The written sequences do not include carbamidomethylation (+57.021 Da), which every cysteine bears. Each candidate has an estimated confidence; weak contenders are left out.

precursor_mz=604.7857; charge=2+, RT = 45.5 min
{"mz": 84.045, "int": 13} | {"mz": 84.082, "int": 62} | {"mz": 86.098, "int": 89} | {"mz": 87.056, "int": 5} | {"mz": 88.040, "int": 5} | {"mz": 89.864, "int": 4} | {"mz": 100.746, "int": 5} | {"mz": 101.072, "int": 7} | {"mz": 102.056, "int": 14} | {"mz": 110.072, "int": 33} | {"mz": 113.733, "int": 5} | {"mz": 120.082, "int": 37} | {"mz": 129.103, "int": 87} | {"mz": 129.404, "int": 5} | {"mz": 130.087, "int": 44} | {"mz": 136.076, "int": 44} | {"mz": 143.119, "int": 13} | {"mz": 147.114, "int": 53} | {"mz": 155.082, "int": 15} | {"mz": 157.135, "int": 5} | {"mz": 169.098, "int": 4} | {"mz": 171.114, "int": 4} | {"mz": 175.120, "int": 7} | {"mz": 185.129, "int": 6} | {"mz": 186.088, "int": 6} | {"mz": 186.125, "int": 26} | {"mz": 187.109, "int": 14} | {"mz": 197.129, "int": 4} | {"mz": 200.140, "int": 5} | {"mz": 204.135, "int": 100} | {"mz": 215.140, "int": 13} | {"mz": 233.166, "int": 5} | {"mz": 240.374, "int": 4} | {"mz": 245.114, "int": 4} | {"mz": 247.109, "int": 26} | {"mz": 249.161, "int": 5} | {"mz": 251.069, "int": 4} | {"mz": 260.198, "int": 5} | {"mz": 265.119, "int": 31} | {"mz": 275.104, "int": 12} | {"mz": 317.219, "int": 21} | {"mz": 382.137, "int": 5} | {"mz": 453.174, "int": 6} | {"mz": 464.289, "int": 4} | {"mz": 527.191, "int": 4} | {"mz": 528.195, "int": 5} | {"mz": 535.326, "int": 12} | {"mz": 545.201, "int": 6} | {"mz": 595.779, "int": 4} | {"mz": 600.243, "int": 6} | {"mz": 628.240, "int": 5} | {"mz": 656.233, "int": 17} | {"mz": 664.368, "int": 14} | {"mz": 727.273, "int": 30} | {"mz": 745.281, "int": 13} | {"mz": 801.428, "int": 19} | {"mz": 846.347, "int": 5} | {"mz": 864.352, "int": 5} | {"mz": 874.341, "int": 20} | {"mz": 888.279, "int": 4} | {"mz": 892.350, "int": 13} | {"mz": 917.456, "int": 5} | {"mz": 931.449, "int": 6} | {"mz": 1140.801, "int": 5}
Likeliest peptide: EYDHEAFLGK 99%
Modified residues: none
Elemental formula: C55H77N13O18
Theoretical neutral mass: 1207.5510 Da
Bond coverage: 7 of 9
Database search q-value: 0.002
Observed mass: 1207.557 Da
Order taken from the database: E1-D3
Fragment annotation: 84.045 (immonium E-H2O) | 84.082 (immonium K-NH3) | 86.098 (immonium L/I) | 88.040 (immonium D) | 102.056 (a1) | 110.072 (immonium H) | 120.082 (immonium F) | 129.103 (y1-H2O) | 130.087 (y1-NH3) | 136.076 (immonium Y) | 143.119 (int. LG-CO) | 147.114 (y1) | 171.114 (int. LG) | 186.125 (y2-H2O) | 187.109 (y2-NH3) | 204.135 (y2) | 265.119 (a2) | 275.104 (b2-H2O) | 317.219 (y3) | 382.137 (int. DHE) | 453.174 (int. DHEA) | 464.289 (y4) | 527.191 (b4-H2O) | 535.326 (y5) | 545.201 (b4) | 595.779 (precursor-H2O 2+) | 656.233 (b5-H2O) | 664.368 (y6) | 727.273 (b6-H2O) | 745.281 (b6) | 801.428 (y7) | 864.352 (a7) | 874.341 (b7-H2O) | 892.350 (b7)

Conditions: The enzyme used for digestion was trypsin. Instrument of acquisition: Q Exactive.